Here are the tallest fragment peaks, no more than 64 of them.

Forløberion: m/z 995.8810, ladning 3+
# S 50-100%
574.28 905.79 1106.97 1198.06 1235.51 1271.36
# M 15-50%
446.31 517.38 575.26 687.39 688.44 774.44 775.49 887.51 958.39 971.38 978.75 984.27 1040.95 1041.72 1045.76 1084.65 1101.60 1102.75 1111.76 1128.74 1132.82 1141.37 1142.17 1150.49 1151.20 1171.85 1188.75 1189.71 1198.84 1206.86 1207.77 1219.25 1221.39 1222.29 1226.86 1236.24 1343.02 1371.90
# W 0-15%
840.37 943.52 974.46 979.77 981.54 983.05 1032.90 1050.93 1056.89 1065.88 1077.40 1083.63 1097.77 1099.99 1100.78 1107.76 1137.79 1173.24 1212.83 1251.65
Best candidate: SSTSPTTNVLLSPLSVATALSALSLGAE(me)QR [35%]
Measured neutral mass: 2984.621 Da
Identified fragments: 446.31 is y3; 517.38 is y4; 574.28 is y5; 687.39 is y6; 774.44 is y7; 887.51 is y8; 943.52 is y19++; 1101.60 is b11; 1188.75 is b12; 971.38 is b20++; 1106.97 is b23++; 1206.86 is b25++; 1235.51 is b26++; 1083.63 is b11-H2O; 905.79 is b19-H2O++; 1097.77 is b23-H2O++; 1141.37 is b24-H2O++; 575.26 is y5 M+1; 688.44 is y6 M+1; 775.49 is y7 M+1

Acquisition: Source organism: Homo sapiens. Sample details: clinical group: herniated disc. Protease: trypsin. Mass spectrometer: LTQ Orbitrap Velos. Fragmentation method: CID. MS2 resolution: low (0.5 m/z tolerance).